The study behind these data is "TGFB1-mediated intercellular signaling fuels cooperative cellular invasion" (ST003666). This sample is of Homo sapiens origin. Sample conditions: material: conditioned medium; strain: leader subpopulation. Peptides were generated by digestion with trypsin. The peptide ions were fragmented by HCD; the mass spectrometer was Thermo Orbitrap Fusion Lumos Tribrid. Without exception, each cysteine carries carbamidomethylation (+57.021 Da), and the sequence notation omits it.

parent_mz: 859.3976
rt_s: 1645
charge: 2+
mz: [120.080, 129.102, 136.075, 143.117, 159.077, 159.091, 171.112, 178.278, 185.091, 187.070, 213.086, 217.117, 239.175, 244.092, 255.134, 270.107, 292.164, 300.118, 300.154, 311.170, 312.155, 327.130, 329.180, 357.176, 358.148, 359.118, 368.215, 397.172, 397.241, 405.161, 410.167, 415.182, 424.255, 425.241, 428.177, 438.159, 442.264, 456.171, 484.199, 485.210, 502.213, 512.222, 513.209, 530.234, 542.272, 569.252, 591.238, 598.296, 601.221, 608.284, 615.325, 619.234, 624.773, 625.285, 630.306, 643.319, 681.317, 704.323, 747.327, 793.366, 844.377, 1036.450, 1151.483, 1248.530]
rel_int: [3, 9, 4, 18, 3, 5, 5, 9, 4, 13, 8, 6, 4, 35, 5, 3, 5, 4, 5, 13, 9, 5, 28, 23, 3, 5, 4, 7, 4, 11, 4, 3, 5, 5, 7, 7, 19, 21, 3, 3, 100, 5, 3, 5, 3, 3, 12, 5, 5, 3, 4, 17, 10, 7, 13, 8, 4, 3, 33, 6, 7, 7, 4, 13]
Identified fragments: y4 at 405.161, y5 at 502.213, y6 at 630.306, y7 at 793.366, y10 at 1036.450, y11 at 1151.483, y12 at 1248.530, y12^2+ at 624.773, y13^2+ at 681.317, b2 at 187.070, b3 at 244.092, b4 at 357.176, y5-H2O at 484.199, a2 at 159.077, a4 at 329.180, int GI-CO at 143.117, int GI at 171.112, int PS at 185.091, int PD at 213.086, int PDG at 270.107, int YK at 292.164, int PSD at 300.118, int EGI at 300.154, int PDGG at 327.130, int DGGE at 359.118, int PPSD at 397.172, int PDGGE at 456.171, int PDGGEY at 619.234, imm(Y) at 136.075
ID: GEGILPDGGEYKPPSDS, 0.99
Chemical formula: C74H112N18O29
Theoretical neutral mass: 1716.7843 Da
Precursor mass error: -2.1 ppm
Bond coverage: 10 of 16
Species: Homo sapiens
Neutral mass: 1716.781 Da
Cleavage: one end was not made by the enzyme